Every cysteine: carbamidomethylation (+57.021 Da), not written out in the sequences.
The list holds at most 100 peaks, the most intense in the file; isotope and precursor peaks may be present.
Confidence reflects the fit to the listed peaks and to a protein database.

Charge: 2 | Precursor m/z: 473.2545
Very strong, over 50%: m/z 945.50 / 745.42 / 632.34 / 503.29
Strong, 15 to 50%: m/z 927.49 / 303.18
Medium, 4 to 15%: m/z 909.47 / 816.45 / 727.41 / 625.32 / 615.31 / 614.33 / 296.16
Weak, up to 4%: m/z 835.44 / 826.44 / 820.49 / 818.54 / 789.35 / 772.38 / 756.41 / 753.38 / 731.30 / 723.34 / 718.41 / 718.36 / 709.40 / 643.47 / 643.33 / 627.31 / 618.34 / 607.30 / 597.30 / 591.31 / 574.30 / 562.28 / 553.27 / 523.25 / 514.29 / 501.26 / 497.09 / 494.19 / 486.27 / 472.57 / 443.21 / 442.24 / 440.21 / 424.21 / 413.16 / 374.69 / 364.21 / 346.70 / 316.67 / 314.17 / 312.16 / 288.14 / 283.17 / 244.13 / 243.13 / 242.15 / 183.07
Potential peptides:
* EALEK[Lactyl]QR - 75%
* anything else - 25%
Neutral mass: 944.494 Da
Ions assigned: 243.13 (internal LE) | 296.16 (b3-H2O) | 303.18 (y2) | 314.17 (b3) | 316.67 (y4^2) | 364.21 (y5-H2O^2) | 443.21 (b4) | 486.27 (y3-NH3) | 503.29 (y3) | 514.29 (internal ALEK[Lactyl]) | 614.33 (y4-H2O) | 615.31 (y4-NH3) | 625.32 (b5-H2O) | 632.34 (y4) | 643.33 (b5) | 727.41 (y5-H2O) | 745.42 (y5) | 753.38 (b6-H2O) | 816.45 (y6) | 945.50 (prec)

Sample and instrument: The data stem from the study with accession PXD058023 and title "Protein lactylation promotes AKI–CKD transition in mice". Sampled organism(s): Mus musculus. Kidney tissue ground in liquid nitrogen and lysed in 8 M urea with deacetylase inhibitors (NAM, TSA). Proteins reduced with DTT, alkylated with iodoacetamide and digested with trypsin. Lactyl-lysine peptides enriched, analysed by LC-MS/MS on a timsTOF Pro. The sample: material: kidney. Cleaved with trypsin. Tandem mass spectra were obtained on timsTOF Pro. The peak lists were processed by MaxQuant, which moves fragments of known charge to their 1+ m/z.